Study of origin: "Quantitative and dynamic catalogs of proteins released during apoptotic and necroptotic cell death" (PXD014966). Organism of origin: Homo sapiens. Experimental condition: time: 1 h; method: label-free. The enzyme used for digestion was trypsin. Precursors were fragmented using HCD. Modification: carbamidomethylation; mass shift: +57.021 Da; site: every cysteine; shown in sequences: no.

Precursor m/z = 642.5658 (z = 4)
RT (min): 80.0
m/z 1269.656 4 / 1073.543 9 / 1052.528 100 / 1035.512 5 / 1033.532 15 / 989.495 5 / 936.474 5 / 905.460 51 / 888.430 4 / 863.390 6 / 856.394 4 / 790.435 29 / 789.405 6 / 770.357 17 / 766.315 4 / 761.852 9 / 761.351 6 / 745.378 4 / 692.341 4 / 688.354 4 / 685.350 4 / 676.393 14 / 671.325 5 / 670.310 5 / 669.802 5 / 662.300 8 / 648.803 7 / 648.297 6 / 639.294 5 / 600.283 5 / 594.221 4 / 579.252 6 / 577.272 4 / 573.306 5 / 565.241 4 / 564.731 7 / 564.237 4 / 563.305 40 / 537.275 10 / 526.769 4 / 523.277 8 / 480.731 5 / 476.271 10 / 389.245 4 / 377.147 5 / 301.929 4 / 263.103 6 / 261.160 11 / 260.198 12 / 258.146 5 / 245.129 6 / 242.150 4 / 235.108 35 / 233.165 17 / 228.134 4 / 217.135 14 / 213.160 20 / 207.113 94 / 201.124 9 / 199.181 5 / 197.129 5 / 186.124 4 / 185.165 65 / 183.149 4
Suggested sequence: VIPSQEHLNGPLPVPFTNGEIQK + an iron(III) ion in place of three protons (+52.911 Da) (site open)
Confidence: 0.40
Measured neutral mass: 2566.234 Da
Fragment annotation:
m/z 185.165: a2
m/z 213.160: b2
m/z 1033.532: y9
m/z 564.731: b10++
m/z 789.405: y7
m/z 258.146: y2-NH3
m/z 670.310: b12++ iso1
m/z 669.802: b12++
m/z 671.325: y6-NH3
m/z 936.474: y8
m/z 688.354: y6